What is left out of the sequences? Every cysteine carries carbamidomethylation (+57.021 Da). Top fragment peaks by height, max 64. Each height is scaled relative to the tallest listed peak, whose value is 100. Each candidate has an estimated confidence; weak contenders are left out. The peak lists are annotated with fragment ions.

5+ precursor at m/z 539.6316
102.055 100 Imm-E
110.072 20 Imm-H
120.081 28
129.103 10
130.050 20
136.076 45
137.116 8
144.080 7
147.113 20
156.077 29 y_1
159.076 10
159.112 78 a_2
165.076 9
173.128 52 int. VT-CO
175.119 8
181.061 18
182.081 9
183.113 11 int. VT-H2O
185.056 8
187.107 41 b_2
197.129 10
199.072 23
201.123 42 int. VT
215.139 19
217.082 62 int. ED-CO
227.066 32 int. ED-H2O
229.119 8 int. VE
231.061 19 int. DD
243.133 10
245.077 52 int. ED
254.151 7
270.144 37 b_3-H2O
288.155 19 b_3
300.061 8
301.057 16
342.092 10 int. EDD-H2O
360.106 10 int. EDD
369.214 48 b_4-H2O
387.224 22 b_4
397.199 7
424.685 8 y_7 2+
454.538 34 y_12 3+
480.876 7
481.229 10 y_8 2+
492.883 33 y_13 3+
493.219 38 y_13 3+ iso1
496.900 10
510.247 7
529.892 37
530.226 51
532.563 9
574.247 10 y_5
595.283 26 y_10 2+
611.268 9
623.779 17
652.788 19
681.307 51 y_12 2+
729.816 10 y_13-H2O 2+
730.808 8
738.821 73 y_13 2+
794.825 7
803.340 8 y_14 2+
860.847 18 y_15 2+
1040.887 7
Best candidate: SVTVVEDDEDEDGDDLLHHHHGSH, high, 99%
Mods: none
Formula: C110H160N34O46
Precursor error: -0.4 ppm
Intensity explained: 67%
Bond coverage: 12 of 23
Source protein: Prelamin-A/C (LMNA, P02545)
Measured neutral mass: 2693.122 Da
Residues the ladder does not order: S1-V2, V5-E9, G13-D14, D15-L16, H20-S23

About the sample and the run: The sample was taken from Homo sapiens. Sample details: material: FFPE prostate tissue; method: super-SILAC spike-in, SAX fractionation, Q Exactive. Method used for fragmentation: HCD.